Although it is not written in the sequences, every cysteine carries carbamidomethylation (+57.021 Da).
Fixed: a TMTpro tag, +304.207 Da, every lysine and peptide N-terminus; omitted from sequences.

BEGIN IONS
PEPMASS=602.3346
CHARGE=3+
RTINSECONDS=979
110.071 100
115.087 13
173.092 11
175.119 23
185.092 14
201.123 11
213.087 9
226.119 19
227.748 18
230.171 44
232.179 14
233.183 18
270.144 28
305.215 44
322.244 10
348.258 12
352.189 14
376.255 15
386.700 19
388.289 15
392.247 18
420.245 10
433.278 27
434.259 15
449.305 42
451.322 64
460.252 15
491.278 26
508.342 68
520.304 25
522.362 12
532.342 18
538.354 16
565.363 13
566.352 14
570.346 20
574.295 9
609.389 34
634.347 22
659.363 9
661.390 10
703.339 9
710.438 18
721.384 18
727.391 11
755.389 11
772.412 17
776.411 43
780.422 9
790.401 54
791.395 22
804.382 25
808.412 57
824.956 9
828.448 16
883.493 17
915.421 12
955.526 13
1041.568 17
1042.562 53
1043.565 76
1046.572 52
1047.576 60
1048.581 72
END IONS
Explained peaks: 451.322: y1 +K, 508.342: y2 +G, 609.389: y3 +T, 710.438: y4 +T, 392.247: b1 +S, 520.304: b2 +Q, 634.347: b3 +N, 721.384: b4 +S, 808.412: b5 +S, 790.401: b5-18, 791.395: b5-17, 780.422: a5, 305.215: intact tag
ID: SQNSSISSTTGK
Chance of being right: 99%
Also possible: none
Chemical formula: C62[13C]14H131N17[15N]4O28
Monoisotopic mass: 1803.9824 Da
Intensity explained: 28%
Bond coverage: 9 of 11
Protein: Stonin-2 (STON2, Q8WXE9)
Order taken from the database: I6-S8

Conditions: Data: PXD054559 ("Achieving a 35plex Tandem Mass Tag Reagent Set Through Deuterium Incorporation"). The sample was taken from Homo sapiens. Conditions of this sample: material: cells. For digestion, trypsin was used. Frag. method: HCD.